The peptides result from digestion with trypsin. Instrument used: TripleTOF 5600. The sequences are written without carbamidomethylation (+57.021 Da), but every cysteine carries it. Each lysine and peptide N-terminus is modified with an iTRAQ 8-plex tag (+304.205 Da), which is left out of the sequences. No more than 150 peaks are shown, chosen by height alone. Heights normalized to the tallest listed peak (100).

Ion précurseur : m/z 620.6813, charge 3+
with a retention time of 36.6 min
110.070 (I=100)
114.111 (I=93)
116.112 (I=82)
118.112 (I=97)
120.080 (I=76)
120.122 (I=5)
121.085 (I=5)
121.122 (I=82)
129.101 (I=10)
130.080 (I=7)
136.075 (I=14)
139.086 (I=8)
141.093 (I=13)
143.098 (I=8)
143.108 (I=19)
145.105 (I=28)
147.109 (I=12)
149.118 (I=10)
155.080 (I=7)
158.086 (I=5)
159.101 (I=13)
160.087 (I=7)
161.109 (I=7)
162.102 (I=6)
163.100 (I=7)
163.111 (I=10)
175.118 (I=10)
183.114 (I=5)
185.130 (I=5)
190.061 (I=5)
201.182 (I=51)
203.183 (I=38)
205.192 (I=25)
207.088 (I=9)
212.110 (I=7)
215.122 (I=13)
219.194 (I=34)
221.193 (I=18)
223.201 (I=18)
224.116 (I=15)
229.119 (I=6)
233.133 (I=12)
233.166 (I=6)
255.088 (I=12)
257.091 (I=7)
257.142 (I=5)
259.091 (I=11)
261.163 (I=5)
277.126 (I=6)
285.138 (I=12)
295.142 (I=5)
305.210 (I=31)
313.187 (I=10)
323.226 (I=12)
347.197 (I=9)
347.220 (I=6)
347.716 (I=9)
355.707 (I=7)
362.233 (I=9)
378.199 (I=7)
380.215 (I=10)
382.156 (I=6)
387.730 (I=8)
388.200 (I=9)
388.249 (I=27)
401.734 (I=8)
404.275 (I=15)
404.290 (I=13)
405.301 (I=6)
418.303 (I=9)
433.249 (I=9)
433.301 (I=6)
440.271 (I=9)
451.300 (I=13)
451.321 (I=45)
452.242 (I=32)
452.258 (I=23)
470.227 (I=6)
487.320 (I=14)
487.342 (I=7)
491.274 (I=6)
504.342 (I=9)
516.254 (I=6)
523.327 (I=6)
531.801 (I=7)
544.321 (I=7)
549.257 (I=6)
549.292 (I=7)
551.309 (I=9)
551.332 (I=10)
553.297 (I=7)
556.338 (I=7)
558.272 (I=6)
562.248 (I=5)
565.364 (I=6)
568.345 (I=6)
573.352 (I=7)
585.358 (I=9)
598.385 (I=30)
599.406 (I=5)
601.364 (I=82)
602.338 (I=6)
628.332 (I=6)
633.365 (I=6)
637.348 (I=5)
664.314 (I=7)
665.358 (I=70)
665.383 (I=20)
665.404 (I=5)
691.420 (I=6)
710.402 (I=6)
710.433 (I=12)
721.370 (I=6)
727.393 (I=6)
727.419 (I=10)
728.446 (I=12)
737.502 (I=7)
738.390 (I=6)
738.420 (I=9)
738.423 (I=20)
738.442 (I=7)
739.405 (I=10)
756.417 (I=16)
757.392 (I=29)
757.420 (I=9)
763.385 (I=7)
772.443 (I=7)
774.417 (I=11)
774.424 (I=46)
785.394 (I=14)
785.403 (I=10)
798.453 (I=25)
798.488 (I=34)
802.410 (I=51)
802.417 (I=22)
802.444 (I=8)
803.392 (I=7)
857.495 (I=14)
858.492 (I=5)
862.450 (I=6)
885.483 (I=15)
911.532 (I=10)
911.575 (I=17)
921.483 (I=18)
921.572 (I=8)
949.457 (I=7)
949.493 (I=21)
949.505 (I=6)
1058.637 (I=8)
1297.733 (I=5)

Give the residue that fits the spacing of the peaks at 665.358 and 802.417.
The spacing comes out at 137.059. That corresponds to histidine (H), residue mass 137.059.

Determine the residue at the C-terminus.
Lysine, K.

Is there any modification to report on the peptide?
Yes, this peptide has oxidation on M1.

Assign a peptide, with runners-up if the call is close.
1) M[Oxidation]VNHFIAEFK, probability 99%

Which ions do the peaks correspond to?
110.07 is imm. H, 118.11 is reporter ion, 114.11 is reporter ion, 601.36 is b3-CH4SO, 121.12 is reporter ion, 116.11 is reporter ion, 665.36 is b3, 774.42 is a4, 451.32 is y1, 452.24 is b1, 305.21 is cleaved tag, 598.39 is y2, 798.45 is y4, 802.42 is b4, 949.49 is b5, 885.48 is b5-CH4SO, 785.39 is b4-NH3, 487.32 is b2-CH4SO, 727.42 is y3, 911.53 is y5, 551.31 is b2, 738.42 is b4-CH4SO, 1058.64 is y6, 355.71 is y3-NH3^2, 523.33 is a2, 710.40 is y3-NH3, 120.12 is reporter ion

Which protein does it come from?
Heat shock protein family A (Hsp70) member 8 (HSPA8, A0ABI7YYV4), residues 246 to 255.